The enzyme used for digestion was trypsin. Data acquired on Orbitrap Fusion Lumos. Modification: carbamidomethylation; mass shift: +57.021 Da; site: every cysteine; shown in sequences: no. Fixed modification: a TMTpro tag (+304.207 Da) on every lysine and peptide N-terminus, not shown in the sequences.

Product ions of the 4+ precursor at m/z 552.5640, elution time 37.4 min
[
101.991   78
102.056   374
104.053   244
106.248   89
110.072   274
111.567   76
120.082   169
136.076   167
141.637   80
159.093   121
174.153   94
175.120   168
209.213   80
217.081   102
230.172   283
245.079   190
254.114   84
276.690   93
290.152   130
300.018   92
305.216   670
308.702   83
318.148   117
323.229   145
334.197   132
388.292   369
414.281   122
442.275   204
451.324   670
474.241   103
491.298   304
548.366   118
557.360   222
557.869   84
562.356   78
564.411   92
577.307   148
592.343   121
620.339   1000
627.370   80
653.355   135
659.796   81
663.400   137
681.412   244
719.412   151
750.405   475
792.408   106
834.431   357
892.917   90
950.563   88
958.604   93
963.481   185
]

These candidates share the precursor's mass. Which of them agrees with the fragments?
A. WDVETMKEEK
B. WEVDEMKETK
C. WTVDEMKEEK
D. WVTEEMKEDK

WEVDEMKETK, choice B.

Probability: 99%
Annotated peaks: 102.056 = imm(E), 104.053 = imm(M), 159.093 = imm(W), 276.690 = y2²⁺, 305.216 = cleaved tag, 451.324 = y1, 491.298 = b1, 548.366 = y4-H2O²⁺, 557.360 = y4²⁺, 592.343 = a2, 620.339 = b2, 663.400 = y3-H2O, 681.412 = y3, 719.412 = b3, 834.431 = b4, 963.481 = b5